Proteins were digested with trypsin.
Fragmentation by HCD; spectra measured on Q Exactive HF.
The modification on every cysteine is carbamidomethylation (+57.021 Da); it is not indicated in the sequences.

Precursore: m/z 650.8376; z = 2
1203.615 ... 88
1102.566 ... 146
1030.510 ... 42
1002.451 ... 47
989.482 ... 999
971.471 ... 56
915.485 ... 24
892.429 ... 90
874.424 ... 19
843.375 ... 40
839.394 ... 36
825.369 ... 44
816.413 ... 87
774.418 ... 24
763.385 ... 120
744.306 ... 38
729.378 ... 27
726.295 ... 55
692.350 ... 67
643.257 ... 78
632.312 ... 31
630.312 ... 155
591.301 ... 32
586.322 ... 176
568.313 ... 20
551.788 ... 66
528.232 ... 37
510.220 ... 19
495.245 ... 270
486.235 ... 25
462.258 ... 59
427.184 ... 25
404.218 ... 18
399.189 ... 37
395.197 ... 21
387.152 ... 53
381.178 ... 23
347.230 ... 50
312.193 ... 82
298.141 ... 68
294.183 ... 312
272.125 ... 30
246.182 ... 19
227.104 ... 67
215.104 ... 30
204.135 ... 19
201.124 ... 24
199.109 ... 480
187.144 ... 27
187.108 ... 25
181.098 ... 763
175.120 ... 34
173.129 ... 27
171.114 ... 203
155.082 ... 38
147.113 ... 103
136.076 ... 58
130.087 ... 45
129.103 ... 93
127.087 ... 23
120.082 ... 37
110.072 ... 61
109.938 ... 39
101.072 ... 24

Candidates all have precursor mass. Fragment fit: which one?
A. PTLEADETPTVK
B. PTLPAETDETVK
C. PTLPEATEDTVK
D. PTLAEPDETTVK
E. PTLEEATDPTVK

C.

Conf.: confident
Annotated peaks: 147.113 (y1 +K), 246.182 (y2 +V), 347.230 (y3 +T), 462.258 (y4 +D), 591.301 (y5 +E), 692.350 (y6 +T), 763.385 (y7 +A), 892.429 (y8 +E), 989.482 (y9 +P), 495.245 (y9++), 1102.566 (y10 +L), 551.788 (y10++), 1203.615 (y11 +T), 199.109 (b2 +PT), 312.193 (b3 +L), 129.103 (y1-H2O), 130.087 (y1-NH3), 874.424 (y8-H2O), 971.471 (y9-H2O), 486.235 (y9-H2O++), 181.098 (b2-H2O), 294.183 (b3-H2O), 171.114 (a2), 173.129 (TV-CO internal), 201.124 (TV internal), 227.104 (PE internal), 298.141 (PEA internal), 399.189 (PEAT internal), 528.232 (PEATE internal), 643.257 (PEATED internal)